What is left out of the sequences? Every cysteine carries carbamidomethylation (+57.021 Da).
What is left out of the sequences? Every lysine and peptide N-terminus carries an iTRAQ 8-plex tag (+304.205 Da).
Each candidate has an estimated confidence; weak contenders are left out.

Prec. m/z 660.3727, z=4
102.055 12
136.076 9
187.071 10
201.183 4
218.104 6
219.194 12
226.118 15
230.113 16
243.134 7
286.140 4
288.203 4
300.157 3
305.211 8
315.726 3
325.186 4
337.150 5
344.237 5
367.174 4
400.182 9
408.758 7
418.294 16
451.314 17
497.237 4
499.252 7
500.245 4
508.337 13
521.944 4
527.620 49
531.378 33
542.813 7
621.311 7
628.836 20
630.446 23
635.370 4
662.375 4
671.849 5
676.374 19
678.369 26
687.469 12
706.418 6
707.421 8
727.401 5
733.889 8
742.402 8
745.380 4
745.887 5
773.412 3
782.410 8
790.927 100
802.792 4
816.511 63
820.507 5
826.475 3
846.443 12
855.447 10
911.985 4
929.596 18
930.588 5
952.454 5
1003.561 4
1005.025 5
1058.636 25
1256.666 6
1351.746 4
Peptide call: LLVGEIEPQVGDVWKHPN - 99%
PTMs: only the fixed ones | Molecular formula: C107[13C]14H192N30[15N]2O33 | Calculated mass: 2637.4740 Da | Intensity explained: 73% | Bond coverage: 13 of 17 | Protein: ABC transporter domain-containing protein (PHATRDRAFT_27838, B7G0T6) | Cleavage: one end was not made by the enzyme | Residues the ladder does not order: G11-D12, V13-K15, P17-N18
Peak annotations: {"y2": 230.11, "y3": 367.17, "y6 2+": 542.81, "y8": 1256.67, "y8 2+": 628.84, "y9 2+": 678.37, "y10 2+": 742.40, "y11 2+": 790.93, "y11 3+": 527.62, "y12 2+": 855.45, "y13 2+": 911.99, "y15 2+": 1005.03, "b1": 418.29, "b2": 531.38, "b3": 630.45, "b4": 687.47, "b5": 816.51, "b6": 929.60, "b7": 1058.64, "y10-NH3 2+": 733.89, "y11-NH3 2+": 782.41, "y12-H2O 2+": 846.44, "int(GE)": 187.07, "int(PQ)": 226.12, "int(EI)": 243.13, "int(VGE)": 286.14, "int(GEI)": 300.16, "int(PQV)": 325.19, "int(QVGD)": 400.18, "int(PQVGD)": 497.24, "Imm-E": 102.06, "cleaved tag": 305.21}

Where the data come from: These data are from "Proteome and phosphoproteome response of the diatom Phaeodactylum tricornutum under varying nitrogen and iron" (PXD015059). Organism: Phaeodactylum tricornutum. Sample details: material: cells. Digestion of the proteins employed trypsin. Acquired on LTQ Orbitrap Velos.